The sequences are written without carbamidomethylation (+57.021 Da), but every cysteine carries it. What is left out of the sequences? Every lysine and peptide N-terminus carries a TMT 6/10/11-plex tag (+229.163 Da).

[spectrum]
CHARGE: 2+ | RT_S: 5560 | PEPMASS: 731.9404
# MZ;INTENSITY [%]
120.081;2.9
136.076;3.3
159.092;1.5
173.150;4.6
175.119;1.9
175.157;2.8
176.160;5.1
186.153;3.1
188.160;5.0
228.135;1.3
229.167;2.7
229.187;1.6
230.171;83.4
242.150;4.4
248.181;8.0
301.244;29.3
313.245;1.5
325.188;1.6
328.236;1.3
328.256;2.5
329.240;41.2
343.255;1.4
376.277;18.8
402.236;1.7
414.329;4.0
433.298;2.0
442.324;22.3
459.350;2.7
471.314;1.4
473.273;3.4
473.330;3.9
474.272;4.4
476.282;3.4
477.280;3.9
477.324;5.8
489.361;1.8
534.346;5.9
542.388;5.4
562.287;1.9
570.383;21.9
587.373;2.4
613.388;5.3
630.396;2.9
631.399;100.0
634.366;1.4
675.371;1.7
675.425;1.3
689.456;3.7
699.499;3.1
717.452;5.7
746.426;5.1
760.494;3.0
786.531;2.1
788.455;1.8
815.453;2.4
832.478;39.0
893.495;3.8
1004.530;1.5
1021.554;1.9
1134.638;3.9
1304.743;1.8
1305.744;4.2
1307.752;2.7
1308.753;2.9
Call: VLQFDPGTK, 99%
Modifications: only the fixed ones | Precursor error: +4.5 ppm | Cleavages seen: 8 of 8 | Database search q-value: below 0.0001 | Source protein: Glutamate receptor ionotropic, NMDA 1 (Grin1, P35438) | Protein positions: 194-202 | Measured neutral mass: 1461.866 Da
Fragment assignments: Imm-F (120.08), tag ion (230.17), internal-LQ (242.15), a1 (301.24), b1 (329.24), y1 (376.28), a2 (414.33), b2 (442.32), y2 (477.32), y3 (534.35), a3 (542.39), b3 (570.38), y4-H2O (613.39), y4 (631.40), a4 (689.46), b4 (717.45), y5 (746.43), b5-NH3 (815.45), b5 (832.48), y6 (893.50), y7-NH3 (1004.53), y7 (1021.55), y8 (1134.64)

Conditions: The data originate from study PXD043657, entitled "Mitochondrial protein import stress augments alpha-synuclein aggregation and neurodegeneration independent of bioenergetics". Taxonomy: Mus musculus. Sample details: material: spinal cord, Triton X-100 insoluble fraction; extract: 0.5% Triton X-100 insoluble fraction. Protease used: trypsin. Mass spectrometer: Orbitrap Fusion Lumos.